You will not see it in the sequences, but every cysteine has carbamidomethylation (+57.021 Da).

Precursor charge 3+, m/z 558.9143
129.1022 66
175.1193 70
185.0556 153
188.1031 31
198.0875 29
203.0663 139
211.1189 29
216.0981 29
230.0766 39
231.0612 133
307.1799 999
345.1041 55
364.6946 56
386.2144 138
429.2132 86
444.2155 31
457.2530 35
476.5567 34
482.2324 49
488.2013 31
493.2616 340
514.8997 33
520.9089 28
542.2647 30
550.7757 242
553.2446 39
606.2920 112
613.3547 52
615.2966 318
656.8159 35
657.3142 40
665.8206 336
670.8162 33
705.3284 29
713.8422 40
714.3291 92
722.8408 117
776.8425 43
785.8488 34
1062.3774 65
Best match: DDNTEDKEDARPNR
Probability: 0.99
Molecular formula: C64H103N23O30
Precursor error: -1.8 ppm
Share of listed intensity explained: 88%
Cleavages seen: 10 of 13
Peak assignments: 175.12 y1 | 188.10 internal NT-28 | 198.09 internal NT-18 | 203.07 a2 | 216.10 internal NT | 230.08 internal DN | 231.06 b2 | 307.18 y5^2 | 345.10 b3 | 364.69 y6^2 | 386.21 y3 | 429.21 y7^2 | 444.22 y11^3 | 482.23 y12^3 | 488.20 internal DKED | 493.26 y8^2 | 542.26 y9-17^2 | 550.78 y9^2 | 553.24 precursor-17^3 | 606.29 y10-18^2 | 613.35 y5 | 615.30 y10^2 | 656.82 y11-18^2 | 657.31 y11-18^2 M+1 | 665.82 y11^2 | 713.84 y12-18^2 | 714.33 y12-17^2 | 722.84 y12^2 | 1062.38 b9

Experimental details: Organism: Homo sapiens. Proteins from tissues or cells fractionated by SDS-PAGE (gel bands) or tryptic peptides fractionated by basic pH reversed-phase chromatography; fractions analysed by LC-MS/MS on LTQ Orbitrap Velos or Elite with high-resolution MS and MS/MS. Conditions of this sample: clinical group: histologically normal; time: adult; material: rectum; extract: SDS-PAGE gel protein fractionation; method: gel fractionation, LTQ Orbitrap Elite; fraction: 17. The proteins were cleaved with trypsin. Fragmentation | HCD.